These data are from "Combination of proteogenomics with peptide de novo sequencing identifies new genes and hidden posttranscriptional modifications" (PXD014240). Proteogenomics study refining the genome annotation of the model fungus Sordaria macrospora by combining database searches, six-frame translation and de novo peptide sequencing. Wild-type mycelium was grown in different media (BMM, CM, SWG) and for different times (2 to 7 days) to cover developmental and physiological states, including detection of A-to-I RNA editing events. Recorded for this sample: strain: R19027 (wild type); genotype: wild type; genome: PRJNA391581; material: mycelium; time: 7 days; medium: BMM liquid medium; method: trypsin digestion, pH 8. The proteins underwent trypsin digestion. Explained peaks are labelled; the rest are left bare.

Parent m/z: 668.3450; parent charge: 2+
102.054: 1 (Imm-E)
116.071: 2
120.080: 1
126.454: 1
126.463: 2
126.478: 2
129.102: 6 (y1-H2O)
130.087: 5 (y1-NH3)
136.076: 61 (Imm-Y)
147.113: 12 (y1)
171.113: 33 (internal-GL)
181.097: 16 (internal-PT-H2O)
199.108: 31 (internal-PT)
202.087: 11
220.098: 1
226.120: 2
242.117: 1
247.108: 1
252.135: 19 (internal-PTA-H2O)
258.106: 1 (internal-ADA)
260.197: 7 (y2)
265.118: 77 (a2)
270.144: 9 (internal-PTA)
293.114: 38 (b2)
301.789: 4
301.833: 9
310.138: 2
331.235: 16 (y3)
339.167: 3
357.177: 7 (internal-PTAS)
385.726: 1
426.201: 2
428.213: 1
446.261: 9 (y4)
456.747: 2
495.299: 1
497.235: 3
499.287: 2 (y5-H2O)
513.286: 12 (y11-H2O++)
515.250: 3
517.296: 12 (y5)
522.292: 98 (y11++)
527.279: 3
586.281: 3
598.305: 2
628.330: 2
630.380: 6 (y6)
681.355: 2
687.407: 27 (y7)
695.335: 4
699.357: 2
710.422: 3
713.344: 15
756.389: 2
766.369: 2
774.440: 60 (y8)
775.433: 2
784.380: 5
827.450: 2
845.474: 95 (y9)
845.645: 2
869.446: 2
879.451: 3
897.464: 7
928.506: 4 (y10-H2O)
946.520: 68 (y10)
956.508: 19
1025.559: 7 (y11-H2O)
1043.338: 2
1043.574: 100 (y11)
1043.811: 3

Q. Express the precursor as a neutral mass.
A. (m/z − 1.00728) × 2 = 1334.675 Da.

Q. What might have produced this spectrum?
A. YEPTASGLADALK
Match probability: 99%

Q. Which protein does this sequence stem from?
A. Malate dehydrogenase (SMACR_08400, A0A8S8ZBS2), residues 74 to 86.

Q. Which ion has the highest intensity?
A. mz=1043.574; ion=y11; description=the last 11 residues (PTASGLADALK), charge 1+

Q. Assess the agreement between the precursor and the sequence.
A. Referenced to the computed m/z of 668.3432, the error is +2.7 ppm.

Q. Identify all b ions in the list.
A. b2.